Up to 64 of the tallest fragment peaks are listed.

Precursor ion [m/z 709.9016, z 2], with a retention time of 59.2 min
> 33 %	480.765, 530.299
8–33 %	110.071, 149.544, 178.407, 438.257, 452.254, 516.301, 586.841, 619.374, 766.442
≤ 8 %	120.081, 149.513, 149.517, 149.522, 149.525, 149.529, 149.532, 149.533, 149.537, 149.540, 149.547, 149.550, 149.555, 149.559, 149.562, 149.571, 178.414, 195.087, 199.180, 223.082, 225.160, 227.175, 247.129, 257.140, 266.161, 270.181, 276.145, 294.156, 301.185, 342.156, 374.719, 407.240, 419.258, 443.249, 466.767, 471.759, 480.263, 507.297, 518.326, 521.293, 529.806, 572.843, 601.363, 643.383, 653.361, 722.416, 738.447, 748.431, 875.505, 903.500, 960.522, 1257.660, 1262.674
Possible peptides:
* [TMTpro]-NVTFHGVLLD | 99%
Molecular formula: C59[13C]7H104N14[15N]2O18; Calculated monoisotopic mass: 1417.7890 Da; Explained intensity: 76%; Protein: Fatty acid synthase (FASN, P49327); Taxon: Homo sapiens; Specificity: one end was not made by the enzyme
Peak identities:
b6++ 480.765
b7++ 530.299
b4 766.442
b5++ 452.254
y5 516.301
b8++ 586.841
H immonium 110.071
b3 619.374
b4-H2O 748.431
a4 738.447
b2 518.326
HG internal 195.087
GVL internal 270.181
b3-H2O 601.363
HGV internal 294.156
F immonium 120.081
b5 903.500
HGVL internal 407.240
b6-H2O++ 471.759
b6 960.522
y6 653.361
b1 419.258
LL-CO internal 199.180
y2 247.129
b9++ 643.383
a5 875.505
FHG internal 342.156
LL internal 227.175
b5-H2O++ 443.249
b7-H2O++ 521.293

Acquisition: The sample was prepared from Homo sapiens. Recorded for this sample: strain: HCT116; material: cell lysate; extract: soluble fraction after 48-58 °C heat gradient; multiplexed treatments: water control, O-acetyl-ADP-ribose, ADP-ribose, nicotinamide, NAD, AMP (1 mM each). The enzyme used for digestion was trypsin. Fragment spectra were generated by HCD and measured on Orbitrap Fusion Lumos.